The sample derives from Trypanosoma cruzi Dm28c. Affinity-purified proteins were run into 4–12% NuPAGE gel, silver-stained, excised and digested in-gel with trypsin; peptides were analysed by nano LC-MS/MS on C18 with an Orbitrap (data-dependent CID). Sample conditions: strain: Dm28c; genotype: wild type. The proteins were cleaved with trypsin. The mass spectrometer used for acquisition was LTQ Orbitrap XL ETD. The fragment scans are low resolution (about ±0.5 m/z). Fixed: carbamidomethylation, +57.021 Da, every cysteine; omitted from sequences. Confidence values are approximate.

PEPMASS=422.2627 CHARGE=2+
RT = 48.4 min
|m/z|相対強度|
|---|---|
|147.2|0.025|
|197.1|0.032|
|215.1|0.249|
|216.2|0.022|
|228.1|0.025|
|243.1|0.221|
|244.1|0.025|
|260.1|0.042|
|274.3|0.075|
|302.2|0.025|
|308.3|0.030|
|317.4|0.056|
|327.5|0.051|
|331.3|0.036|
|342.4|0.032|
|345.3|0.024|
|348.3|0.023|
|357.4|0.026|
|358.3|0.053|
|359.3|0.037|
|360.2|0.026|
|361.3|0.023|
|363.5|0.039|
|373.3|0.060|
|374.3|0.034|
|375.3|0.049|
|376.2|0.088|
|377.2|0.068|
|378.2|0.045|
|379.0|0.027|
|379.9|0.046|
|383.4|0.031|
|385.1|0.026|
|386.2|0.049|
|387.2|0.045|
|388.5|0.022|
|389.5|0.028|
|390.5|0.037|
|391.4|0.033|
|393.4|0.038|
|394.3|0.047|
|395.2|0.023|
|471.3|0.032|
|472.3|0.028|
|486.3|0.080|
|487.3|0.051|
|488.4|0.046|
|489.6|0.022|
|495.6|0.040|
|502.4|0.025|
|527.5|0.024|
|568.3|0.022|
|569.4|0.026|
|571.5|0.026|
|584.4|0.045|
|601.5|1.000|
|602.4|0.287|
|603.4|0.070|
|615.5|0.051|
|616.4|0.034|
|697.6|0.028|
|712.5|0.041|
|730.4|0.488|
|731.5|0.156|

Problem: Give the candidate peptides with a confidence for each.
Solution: IEDLLLK (firm, 98%)

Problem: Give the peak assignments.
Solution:
* 147.2 = y1
* 215.1 = a2
* 243.1 = b2
* 358.3 = b3
* 373.3 = y3
* 471.3 = b4
* 486.3 = y4
* 601.5 = y5
* 602.4 = y5+i
* 712.5 = y6-H2O
* 730.4 = y6
* 731.5 = y6+i

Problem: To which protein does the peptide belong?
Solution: Putative retrotransposon hot spot protein (RHS,) (C4B63_80g59, A0A2V2UY48), residues 195 to 201.

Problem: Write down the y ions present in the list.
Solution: y1, y3, y4, y5 and y6.

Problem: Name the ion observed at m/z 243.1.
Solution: m/z 243.1, ion b2, the first 2 residues (IE), charge 1+.